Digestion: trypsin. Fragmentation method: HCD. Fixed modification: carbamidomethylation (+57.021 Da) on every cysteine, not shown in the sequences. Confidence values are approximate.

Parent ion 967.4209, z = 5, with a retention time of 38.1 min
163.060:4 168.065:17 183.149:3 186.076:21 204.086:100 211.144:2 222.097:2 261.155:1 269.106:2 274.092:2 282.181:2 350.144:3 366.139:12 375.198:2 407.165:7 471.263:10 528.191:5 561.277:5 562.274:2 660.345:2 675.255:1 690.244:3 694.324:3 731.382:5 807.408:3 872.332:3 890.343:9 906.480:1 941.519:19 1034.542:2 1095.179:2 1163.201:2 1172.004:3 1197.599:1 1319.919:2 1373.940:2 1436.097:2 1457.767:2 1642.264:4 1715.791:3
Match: no reliable match